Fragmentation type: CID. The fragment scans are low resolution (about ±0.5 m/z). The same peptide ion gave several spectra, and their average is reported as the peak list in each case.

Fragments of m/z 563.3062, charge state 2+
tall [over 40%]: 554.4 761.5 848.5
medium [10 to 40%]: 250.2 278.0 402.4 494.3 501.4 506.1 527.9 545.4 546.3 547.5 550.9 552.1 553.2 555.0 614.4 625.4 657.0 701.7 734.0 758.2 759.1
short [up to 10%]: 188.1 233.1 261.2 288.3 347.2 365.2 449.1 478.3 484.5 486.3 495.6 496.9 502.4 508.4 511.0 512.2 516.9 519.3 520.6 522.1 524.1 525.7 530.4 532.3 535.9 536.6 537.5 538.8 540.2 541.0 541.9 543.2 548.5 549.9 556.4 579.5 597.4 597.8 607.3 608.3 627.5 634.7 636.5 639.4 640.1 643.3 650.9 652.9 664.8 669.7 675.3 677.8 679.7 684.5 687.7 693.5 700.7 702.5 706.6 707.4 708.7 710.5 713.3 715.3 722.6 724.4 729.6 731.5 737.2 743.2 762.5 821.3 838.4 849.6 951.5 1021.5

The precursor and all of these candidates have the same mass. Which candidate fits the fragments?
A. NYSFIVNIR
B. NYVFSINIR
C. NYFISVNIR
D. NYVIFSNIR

Which one? A, NYSFIVNIR. b and y ions matched: 14 for A, 9 for B, 11 for C and 9 for D.

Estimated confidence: 99%
Marked peaks: 250.2 = a2; 261.2 = b2-NH3; 278.0 = b2; 288.3 = y2; 347.2 = b3-H2O; 365.2 = b3; 402.4 = y3; 494.3 = b4-H2O; 501.4 = y4; 502.4 = y4 13C; 512.2 = b4; 554.4 = precursor-H2O^2; 597.4 = y5-NH3 or a5; 607.3 = b5-H2O; 608.3 = b5-NH3; 614.4 = y5; 625.4 = b5; 707.4 = b6-NH3; 724.4 = b6; 761.5 = y6; 762.5 = y6 13C; 838.4 = b7; 848.5 = y7; 849.6 = y7 13C; 951.5 = b8